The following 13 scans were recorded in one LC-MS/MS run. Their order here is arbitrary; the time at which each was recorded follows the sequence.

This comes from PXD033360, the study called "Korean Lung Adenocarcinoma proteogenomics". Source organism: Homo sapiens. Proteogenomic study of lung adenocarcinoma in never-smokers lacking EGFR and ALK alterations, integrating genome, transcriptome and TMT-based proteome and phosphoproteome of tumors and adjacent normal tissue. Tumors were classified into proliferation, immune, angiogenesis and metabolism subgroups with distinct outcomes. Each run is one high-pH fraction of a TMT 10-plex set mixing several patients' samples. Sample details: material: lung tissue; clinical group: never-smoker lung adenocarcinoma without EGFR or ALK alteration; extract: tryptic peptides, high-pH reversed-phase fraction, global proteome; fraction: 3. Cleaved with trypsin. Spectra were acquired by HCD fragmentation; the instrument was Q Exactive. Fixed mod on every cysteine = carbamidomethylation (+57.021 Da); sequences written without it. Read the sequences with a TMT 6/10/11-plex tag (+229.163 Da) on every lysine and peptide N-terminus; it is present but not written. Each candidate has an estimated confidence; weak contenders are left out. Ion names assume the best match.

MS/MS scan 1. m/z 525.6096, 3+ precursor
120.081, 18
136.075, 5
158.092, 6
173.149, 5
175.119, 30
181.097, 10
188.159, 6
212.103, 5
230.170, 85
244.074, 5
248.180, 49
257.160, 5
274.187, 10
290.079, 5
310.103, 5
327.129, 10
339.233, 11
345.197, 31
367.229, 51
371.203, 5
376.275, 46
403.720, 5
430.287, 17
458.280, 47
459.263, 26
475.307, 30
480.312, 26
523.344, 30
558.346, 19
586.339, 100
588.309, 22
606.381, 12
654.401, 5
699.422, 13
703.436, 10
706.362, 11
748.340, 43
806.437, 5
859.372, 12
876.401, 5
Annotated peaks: 586.34 (b3), 230.17 (cleaved tag), 458.28 (b2), 748.34 (y6), 345.20 (b1), 175.12 (y1), 459.26 (y4), 588.31 (y5), 558.35 (a3), 430.29 (a2), 699.42 (b4), 859.37 (y7-NH3), 274.19 (y2), 158.09 (y1-NH3), 371.20 (y3-NH3), 257.16 (y2-NH3), 290.08 (int. CE), 876.40 (y7)
Top hit: DLQLQCEANVR
Confidence: 99%
Retention time: 113.5 min

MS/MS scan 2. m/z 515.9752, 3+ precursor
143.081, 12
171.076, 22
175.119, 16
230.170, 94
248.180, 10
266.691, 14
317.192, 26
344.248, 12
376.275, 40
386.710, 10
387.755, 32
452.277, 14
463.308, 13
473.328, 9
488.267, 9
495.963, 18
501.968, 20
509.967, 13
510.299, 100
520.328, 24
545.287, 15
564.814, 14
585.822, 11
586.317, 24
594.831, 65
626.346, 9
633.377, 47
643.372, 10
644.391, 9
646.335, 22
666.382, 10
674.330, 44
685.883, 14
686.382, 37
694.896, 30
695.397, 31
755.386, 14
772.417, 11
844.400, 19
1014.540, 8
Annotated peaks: 510.30 (precursor-NH3+++), 230.17 (cleaved tag), 376.28 (y1), 387.76 (y4++), 452.28 (y5++), 266.69 (y2++), 755.39 (b4-NH3), 509.97 (precursor-H2O+++), 772.42 (b4), 585.82 (b7++), 386.71 (b4++), 643.37 (b3), 626.35 (b3-NH3), 644.39 (y3-NH3), 1014.54 (b6)
Top hit: RQEELERK
Confidence: 95%
Retention time: 64.8 min

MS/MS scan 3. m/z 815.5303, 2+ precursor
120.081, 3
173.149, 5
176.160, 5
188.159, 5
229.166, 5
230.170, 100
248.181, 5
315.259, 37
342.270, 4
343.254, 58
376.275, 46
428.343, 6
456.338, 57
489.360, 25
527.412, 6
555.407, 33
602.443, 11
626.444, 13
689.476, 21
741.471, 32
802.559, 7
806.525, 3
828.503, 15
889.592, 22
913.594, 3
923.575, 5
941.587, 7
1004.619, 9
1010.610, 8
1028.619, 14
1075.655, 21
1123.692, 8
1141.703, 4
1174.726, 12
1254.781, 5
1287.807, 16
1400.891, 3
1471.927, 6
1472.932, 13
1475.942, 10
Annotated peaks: 230.17 (cleaved tag), 343.25 (b1), 456.34 (b2), 376.28 (y1), 315.26 (a1), 555.41 (b3), 741.47 (b5), 489.36 (y2), 889.59 (y6), 689.48 (y4), 1075.66 (y8), 1287.81 (y10), 828.50 (b6), 1028.62 (b8), 626.44 (b4), 1174.73 (y9), 602.44 (y3), 1004.62 (y7), 1123.69 (b9-H2O), 1010.61 (b8-H2O), 941.59 (b7), 802.56 (y5), 428.34 (a2), 527.41 (a3), 923.58 (b7-H2O), 1254.78 (b10), 1141.70 (b9), 913.59 (a7), 806.53 (precursor-H2O++)
Top hit: ILVADSLSLLK
Confidence: 99%
Retention time: 171.8 min

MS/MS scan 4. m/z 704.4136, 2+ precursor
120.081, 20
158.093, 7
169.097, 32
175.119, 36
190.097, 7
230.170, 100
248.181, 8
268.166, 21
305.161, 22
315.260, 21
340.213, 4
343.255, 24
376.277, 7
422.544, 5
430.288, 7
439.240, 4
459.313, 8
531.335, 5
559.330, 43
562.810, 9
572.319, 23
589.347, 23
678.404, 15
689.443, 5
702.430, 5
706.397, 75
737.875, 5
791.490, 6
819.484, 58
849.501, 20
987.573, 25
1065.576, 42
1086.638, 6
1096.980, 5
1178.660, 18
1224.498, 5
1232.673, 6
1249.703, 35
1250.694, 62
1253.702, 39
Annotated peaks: 230.17 (cleaved tag), 706.40 (b4), 819.48 (b5), 559.33 (b3), 1065.58 (y9), 175.12 (y1), 169.10 (int. PA), 987.57 (b7), 343.26 (b1), 589.35 (y5), 572.32 (y5-NH3), 305.16 (y2-NH3), 268.17 (int. PAV), 315.26 (a1), 849.50 (y7), 120.08 (Imm-F), 678.40 (a4), 430.29 (b2), 158.09 (y1-NH3), 791.49 (a5), 1086.64 (b8), 531.34 (a3), 702.43 (y6)
Top hit: LSEFIPAVFR
Confidence: 99%
Retention time: 172.4 min

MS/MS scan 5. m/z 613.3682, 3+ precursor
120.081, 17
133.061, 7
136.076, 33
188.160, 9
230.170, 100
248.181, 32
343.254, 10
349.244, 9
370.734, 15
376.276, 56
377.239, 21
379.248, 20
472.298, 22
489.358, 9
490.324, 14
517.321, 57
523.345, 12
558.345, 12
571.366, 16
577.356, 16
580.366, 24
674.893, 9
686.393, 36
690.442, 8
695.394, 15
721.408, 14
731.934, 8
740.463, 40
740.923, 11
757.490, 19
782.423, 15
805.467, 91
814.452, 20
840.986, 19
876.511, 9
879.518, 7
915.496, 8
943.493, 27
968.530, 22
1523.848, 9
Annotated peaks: 230.17 (cleaved tag), 805.47 (b5), 517.32 (y6++), 376.28 (y1), 740.46 (y4-NH3), 136.08 (Imm-Y), 968.53 (b6), 377.24 (b1), 379.25 (y4++), 757.49 (y4), 120.08 (Imm-F), 577.36 (b3), 370.73 (y4-NH3++), 490.32 (b2), 349.24 (a1), 674.89 (y9++), 690.44 (b4)
Top hit: FLSLDYIPQRK
Confidence: 99%
Retention time: 149.9 min

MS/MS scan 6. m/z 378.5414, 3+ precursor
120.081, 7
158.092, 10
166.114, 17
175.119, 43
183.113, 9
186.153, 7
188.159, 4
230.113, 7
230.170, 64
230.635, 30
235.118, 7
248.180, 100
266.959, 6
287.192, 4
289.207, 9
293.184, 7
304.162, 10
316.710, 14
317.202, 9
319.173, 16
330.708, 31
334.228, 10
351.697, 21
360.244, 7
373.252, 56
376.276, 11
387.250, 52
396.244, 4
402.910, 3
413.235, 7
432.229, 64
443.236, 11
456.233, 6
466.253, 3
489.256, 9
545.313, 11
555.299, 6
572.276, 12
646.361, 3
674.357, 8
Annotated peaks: 230.17 (cleaved tag), 432.23 (b2), 175.12 (y1), 230.64 (y3++), 351.70 (y5++), 166.11 (y2++), 572.28 (y4-NH3), 545.31 (b3), 443.24 (y3-NH3), 158.09 (y1-NH3), 317.20 (b1), 289.21 (a1), 674.36 (b4), 646.36 (a4)
Top hit: SDLEERR
Confidence: 99%
Retention time: 62.3 min

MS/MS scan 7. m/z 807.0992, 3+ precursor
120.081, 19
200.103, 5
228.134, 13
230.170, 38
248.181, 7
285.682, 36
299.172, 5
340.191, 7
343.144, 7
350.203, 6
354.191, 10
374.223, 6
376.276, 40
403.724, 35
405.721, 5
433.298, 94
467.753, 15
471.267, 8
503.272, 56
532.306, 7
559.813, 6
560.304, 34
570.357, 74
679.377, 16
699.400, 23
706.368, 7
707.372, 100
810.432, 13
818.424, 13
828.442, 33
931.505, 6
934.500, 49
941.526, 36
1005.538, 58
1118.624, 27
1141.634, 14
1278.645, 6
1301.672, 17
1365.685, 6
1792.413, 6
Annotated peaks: 707.37 (b4), 433.30 (y2), 570.36 (y3), 1005.54 (b7), 934.50 (b6), 376.28 (y1), 230.17 (cleaved tag), 285.68 (y3++), 941.53 (y6), 560.30 (b3), 828.44 (y5), 1118.62 (b8), 699.40 (y4), 120.08 (Imm-F), 1301.67 (y9), 679.38 (a4), 1141.63 (y8), 228.13 (int. VQ), 810.43 (y5-H2O), 471.27 (y6++), 532.31 (a3), 374.22 (b2), 1278.65 (b9), 1365.69 (b10), 350.20 (y4++), 200.10 (int. QA), 405.72 (y5-H2O++), 299.17 (int. VQA)
Top hit: GSWFVQALCSILEEHGK
Confidence: 99%
Retention time: 177.1 min

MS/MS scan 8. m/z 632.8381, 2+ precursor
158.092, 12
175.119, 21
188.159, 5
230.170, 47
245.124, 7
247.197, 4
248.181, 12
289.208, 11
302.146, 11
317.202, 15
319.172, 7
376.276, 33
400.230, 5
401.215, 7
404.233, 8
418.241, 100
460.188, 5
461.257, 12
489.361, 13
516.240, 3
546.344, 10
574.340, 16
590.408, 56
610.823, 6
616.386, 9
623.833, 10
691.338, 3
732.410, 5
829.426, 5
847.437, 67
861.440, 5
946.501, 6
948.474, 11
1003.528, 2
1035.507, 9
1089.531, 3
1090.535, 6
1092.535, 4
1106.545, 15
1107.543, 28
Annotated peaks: 418.24 (y4), 847.44 (b7), 230.17 (cleaved tag), 175.12 (y1), 574.34 (b4), 317.20 (b1), 158.09 (y1-NH3), 461.26 (b3), 948.47 (y10), 289.21 (a1), 302.15 (y3-NH3), 623.83 (precursor-H2O++), 546.34 (a4), 404.23 (b2), 319.17 (y3), 401.22 (y4-NH3), 245.12 (y2-NH3), 946.50 (b8), 861.44 (y9), 732.41 (b6), 829.43 (b7-H2O), 400.23 (y4-H2O), 516.24 (y5-NH3), 691.34 (y7), 1003.53 (b9)
Top hit: SSGLGTDVGSR
Confidence: 99%
Retention time: 85.2 min

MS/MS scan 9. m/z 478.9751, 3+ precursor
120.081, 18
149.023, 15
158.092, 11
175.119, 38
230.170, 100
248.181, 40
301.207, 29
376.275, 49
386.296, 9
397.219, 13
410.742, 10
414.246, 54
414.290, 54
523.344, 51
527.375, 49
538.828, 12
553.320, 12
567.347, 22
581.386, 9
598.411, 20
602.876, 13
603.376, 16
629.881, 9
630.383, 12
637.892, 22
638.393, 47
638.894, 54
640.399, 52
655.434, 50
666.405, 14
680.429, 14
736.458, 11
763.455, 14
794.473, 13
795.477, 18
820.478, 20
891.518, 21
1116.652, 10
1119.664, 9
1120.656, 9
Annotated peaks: 230.17 (cleaved tag), 414.25 (y4), 414.29 (b2), 655.43 (b5), 527.38 (b3), 175.12 (y1), 301.21 (b1), 891.52 (y9-NH3), 820.48 (y8-NH3), 598.41 (b4), 666.41 (y6-NH3), 763.46 (y7-NH3), 397.22 (y4-NH3), 553.32 (y5-NH3), 158.09 (y1-NH3), 410.74 (y8-NH3++), 386.30 (a2)
Top hit: ALLAGPLRPAAR
Confidence: 99%
Retention time: 115.3 min

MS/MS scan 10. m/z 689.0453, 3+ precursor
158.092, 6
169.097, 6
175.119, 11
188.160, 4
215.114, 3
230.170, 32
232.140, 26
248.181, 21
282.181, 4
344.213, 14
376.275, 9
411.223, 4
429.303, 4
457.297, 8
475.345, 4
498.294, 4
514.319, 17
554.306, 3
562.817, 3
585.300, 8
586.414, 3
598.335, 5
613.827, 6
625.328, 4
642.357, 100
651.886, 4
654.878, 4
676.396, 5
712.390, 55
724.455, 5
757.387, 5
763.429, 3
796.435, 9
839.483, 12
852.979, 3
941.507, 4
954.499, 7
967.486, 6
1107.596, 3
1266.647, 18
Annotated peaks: 642.36 (y6), 712.39 (b11++), 230.17 (cleaved tag), 232.14 (y2), 514.32 (b3), 344.21 (b1), 839.48 (b6), 175.12 (y1), 796.44 (b13++), 457.30 (b2), 158.09 (y1-NH3), 169.10 (int. PA), 613.83 (y11++), 724.46 (b5), 598.34 (b9++), 757.39 (y7), 429.30 (a2), 411.22 (int. PALE), 498.29 (b7++), 282.18 (int. PAL), 654.88 (b10++), 625.33 (y6-NH3), 941.51 (y9), 215.11 (y2-NH3), 852.98 (b14++), 562.82 (b8++), 554.31 (b8-NH3++), 1107.60 (b8-NH3)
Top hit: NLGPLDREAIDPALEGR
Confidence: 99%
Retention time: 136.2 min

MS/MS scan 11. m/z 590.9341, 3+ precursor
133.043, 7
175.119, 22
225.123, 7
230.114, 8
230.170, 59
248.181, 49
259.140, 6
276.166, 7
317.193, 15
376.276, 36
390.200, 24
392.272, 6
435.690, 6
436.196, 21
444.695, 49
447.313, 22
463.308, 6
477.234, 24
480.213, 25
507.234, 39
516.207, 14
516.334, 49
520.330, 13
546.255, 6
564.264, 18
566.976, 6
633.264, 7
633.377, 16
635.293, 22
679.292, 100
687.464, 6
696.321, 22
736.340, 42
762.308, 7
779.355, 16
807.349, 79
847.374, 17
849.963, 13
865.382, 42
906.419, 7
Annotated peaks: 679.29 (b4), 807.35 (b5), 230.17 (cleaved tag), 736.34 (y6), 865.38 (y7), 507.23 (y4), 477.23 (b2), 390.20 (b1), 635.29 (y5), 175.12 (y1), 436.20 (y3), 564.26 (b3), 847.37 (y7-H2O), 779.36 (a5), 230.11 (int. TQ), 133.04 (Imm-C(cam)), 276.17 (y2), 906.42 (b6), 546.26 (b3-H2O), 259.14 (y2-NH3)
Top hit: CSSDQVETQACTR
Confidence: 99%
Retention time: 74.4 min

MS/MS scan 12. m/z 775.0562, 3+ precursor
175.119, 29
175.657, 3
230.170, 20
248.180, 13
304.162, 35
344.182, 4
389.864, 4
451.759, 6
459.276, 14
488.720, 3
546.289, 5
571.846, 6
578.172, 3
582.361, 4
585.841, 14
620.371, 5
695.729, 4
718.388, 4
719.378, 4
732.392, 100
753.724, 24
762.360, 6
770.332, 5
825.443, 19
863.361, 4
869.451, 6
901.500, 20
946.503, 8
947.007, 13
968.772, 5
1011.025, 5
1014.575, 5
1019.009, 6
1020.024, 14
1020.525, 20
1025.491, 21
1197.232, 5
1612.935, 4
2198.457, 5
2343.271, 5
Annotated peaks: 304.16 (y2), 175.12 (y1), 753.72 (precursor-CH4SO+++), 901.50 (b6), 230.17 (cleaved tag), 585.84 (b8++), 459.28 (b2), 762.36 (y6), 1014.58 (b7), 546.29 (y4)
Top hit: TQINSQLRPM[Oxidation]M[Oxidation]SELEER
Confidence: 99%
Retention time: 100.9 min

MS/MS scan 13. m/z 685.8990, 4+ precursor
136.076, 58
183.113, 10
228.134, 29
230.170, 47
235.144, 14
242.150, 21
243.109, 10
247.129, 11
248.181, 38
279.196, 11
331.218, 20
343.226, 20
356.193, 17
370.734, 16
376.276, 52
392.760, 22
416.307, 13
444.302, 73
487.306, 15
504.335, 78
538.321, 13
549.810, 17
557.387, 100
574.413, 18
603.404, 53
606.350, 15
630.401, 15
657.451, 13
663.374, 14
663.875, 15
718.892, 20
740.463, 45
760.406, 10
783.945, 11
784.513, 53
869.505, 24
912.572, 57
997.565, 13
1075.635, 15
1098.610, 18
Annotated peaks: 557.39 (b3), 504.34 (y2), 444.30 (b2), 136.08 (Imm-Y), 912.57 (b6), 603.40 (y3), 784.51 (b5), 376.28 (y1), 230.17 (cleaved tag), 740.46 (y4), 228.13 (int. QV), 869.51 (y5), 242.15 (int. LQ), 718.89 (y10-NH3++), 331.22 (b1), 1098.61 (y7), 356.19 (int. QVQ), 549.81 (y7++), 370.73 (y4++), 606.35 (y8++), 663.88 (y9++ isotope), 1075.64 (b7), 487.31 (y2-NH3), 663.37 (y9++), 416.31 (a2), 997.57 (y6), 783.95 (y11++), 243.11 (int. QN)
Top hit: TILQVQYVLQNLTQEHVQK
Confidence: 99%
Retention time: 169.3 min